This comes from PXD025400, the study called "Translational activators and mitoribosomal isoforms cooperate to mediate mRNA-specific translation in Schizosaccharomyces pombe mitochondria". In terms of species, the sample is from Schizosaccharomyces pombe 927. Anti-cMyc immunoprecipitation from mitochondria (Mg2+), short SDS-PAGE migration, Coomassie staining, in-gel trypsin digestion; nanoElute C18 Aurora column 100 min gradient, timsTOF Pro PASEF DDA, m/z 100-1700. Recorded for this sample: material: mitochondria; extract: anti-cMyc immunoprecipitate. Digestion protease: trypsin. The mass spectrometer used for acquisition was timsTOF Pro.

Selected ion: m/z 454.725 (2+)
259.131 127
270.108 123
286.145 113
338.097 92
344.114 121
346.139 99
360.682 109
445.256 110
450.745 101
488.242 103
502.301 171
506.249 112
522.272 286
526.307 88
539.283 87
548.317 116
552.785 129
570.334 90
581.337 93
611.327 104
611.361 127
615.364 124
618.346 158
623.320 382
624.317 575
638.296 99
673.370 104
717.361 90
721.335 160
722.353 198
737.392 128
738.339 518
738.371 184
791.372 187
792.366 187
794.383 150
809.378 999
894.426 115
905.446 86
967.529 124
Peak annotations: b3 286.15 | y4 522.27 | y5 623.32 | y6-NH3 721.34 | y6 738.34 | y7-H2O 791.37 | y7-NH3 792.37 | y7 809.38
Call: VADTFAER
How sure: very strong
Mods: none | Calculated mass: 907.4399 Da | Bond coverage: 4 of 7 | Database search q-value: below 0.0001 | Source protein: Uncharacterized protein C12G12.11c (SPAC12G12.11c, Q09874) | Order taken from the database: F5-R8